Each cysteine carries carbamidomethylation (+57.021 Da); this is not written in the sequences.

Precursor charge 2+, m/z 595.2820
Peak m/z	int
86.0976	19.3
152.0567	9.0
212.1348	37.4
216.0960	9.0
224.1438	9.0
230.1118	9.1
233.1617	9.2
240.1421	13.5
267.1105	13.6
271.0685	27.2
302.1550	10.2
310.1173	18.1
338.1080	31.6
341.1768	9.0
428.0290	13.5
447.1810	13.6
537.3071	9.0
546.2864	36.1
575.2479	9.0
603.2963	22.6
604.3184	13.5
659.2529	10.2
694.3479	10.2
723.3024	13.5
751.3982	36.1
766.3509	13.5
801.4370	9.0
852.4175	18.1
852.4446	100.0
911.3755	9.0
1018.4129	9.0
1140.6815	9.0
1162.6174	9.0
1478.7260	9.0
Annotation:
604.32,y5
751.40,y6
852.44,y7
338.11,b3
341.18,b4-H3PO4
310.12,a3
546.29,precursor-H3PO4^2
216.10,SQ internal
86.10,imm. L/I
Peptide call: S(ph)GITFSQELK 90%
Chemical formula: C49H81N12O20P; Theoretical neutral mass: 1188.5428 Da; Protein match: 3-oxoacyl-[acyl-carrier-protein] synthase 1 (fabB, P0A953); Protein positions: 31-40; Observed mass: 1188.549 Da

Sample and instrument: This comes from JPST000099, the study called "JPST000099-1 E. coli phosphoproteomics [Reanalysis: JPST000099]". Sample source (organism): Escherichia coli. Experimental condition: extract: phosphopeptide enrichment. Proteolysis: trypsin. Measurements were performed with TripleTOF 5600 as the instrument.